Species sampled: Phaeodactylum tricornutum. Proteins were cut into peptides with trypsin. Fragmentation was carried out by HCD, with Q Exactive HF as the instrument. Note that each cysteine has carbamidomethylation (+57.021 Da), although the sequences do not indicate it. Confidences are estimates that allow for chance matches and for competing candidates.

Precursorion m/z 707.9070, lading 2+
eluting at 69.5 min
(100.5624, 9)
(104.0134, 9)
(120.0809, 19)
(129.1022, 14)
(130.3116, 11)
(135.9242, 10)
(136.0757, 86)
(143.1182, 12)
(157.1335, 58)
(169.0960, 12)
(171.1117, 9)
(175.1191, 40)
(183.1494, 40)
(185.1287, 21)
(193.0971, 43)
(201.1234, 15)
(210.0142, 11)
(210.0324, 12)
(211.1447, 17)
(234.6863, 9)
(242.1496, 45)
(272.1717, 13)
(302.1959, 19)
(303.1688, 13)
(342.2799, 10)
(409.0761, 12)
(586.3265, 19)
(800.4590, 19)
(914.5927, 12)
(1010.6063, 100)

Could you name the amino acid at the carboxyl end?
Arginine, written R.

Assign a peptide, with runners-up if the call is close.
{"ALGYPITINTVPR": "high"}

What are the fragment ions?
immonium Y at 136.0757 | LG-CO internal at 143.1182 | a2 at 157.1335 | LG internal at 171.1117 | y1 at 175.1191 | PI-CO internal at 183.1494 | b2 at 185.1287 | TV internal at 201.1234 | PI internal at 211.1447 | b3 at 242.1496 | y2 at 272.1717 | y5 at 586.3265 | y7 at 800.4590 | y9 at 1010.6063